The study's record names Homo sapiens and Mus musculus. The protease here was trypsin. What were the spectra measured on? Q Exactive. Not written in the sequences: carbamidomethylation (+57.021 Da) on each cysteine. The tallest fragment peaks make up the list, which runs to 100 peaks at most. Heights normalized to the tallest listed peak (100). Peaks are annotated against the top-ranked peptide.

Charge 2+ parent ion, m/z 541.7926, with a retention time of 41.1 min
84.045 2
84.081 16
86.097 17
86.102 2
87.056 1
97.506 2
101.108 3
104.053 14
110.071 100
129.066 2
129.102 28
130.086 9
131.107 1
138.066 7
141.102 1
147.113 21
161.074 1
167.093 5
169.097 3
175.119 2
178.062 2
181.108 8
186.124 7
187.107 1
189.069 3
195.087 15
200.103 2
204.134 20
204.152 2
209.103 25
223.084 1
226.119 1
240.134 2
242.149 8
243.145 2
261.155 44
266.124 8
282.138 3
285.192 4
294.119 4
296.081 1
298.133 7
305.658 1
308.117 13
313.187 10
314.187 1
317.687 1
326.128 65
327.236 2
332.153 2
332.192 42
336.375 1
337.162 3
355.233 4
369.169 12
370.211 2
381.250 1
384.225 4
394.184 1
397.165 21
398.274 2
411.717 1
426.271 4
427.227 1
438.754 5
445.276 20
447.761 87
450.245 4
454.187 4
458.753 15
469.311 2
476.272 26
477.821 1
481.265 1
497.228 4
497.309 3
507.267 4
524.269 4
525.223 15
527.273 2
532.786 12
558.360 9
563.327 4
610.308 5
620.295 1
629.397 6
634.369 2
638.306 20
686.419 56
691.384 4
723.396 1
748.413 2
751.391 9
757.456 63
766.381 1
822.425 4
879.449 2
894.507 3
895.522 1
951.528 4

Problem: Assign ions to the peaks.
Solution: y(1) = 147.113 | y(2) = 204.134 | y(3) = 261.155 | y(4) = 332.192 | y(5) = 445.276 | y(6) = 558.360 | y(7) = 629.397 | y(8) = 686.419 | y(9) = 757.456 | y(10) = 894.507 | y(10)^2+ = 447.761 | y(11) = 951.528 | y(11)^2+ = 476.272 | b(2) = 189.069 | b(3) = 326.128 | b(4) = 397.165 | b(5) = 454.187 | b(6) = 525.223 | b(7) = 638.306 | b(8) = 751.391 | b(9) = 822.425 | b(9)^2+ = 411.717 | b(10) = 879.449 | y(1)-18 = 129.102 | y(1)-17 = 130.086 | y(2)-18 = 186.124 | y(2)-17 = 187.107 | y(3)-18 = 243.145 | b(3)-18 = 308.117 | b(7)-18 = 620.295 | a(2) = 161.074 | a(3) = 298.133 | a(4) = 369.169 | a(6) = 497.228 | a(7) = 610.308 | a(8) = 723.396 | parent-18^2+ = 532.786 | int(AG) = 129.066 | int(GH-28) = 167.093 | int(HA-28) = 181.108 | int(GH) = 195.087 | int(AGA) = 200.103 | int(HA) = 209.103 | int(GAI) = 242.149 | int(GHA) = 266.124 | int(AGAI) = 313.187 | int(HAGA) = 337.162 | int(GAII) = 355.233 | K-17 immonium = 84.081 | L/I immonium = 86.097 | K immonium = 101.108 | M immonium = 104.053 | H immonium = 110.071

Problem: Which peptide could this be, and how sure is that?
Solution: MGHAGAIIAGGK
Match probability: 99%
Other possibilities: none close

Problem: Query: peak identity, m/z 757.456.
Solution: m/z: 757.456 | Ion: y(9) | Description: the last 9 residues (AGAIIAGGK), charge 1+

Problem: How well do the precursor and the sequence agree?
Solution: The theoretical value, m/z 541.7924, yields a relative error of +0.4 ppm.

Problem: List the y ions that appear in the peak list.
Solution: y1, y2, y3, y4, y5, y6, y7, y8, y9, y10 and y11.

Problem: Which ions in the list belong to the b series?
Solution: b2, b3, b4, b5, b6, b7, b8, b9 and b10.